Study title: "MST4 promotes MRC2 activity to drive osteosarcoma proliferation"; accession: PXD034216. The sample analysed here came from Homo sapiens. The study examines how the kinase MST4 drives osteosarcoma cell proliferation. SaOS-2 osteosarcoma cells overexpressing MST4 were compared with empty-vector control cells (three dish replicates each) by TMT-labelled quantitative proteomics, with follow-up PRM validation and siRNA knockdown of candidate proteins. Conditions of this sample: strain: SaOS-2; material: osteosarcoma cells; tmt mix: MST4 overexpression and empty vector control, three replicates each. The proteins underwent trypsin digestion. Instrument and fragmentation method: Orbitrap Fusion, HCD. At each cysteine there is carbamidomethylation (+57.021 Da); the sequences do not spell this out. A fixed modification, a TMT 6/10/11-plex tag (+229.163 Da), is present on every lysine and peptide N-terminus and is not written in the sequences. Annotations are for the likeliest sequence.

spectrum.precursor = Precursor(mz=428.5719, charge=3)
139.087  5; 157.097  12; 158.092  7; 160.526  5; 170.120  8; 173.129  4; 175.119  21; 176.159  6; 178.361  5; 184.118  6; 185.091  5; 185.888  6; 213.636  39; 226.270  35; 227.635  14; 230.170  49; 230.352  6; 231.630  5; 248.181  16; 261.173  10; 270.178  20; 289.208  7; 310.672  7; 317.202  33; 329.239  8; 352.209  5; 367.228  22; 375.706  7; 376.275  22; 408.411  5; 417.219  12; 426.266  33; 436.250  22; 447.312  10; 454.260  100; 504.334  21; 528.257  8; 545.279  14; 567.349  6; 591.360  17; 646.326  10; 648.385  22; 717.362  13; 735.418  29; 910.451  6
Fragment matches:
158.092	y1-NH3
175.119	y1
184.118	b1^2+
227.635	b2^2+
230.170	cleaved tag
367.228	b1
417.219	y3
426.266	a2
436.250	b2-H2O
454.260	b2
528.257	y4-NH3
545.279	y4
567.349	b3
646.326	y5
717.362	y6
Sequence: HSLATQNQR
How sure: 99%
Elemental formula: C50[13C]4H91N18[15N]O17
Calculated monoisotopic mass: 1282.6945 Da
Mass error: -0.5 ppm
Explained intensity: 46%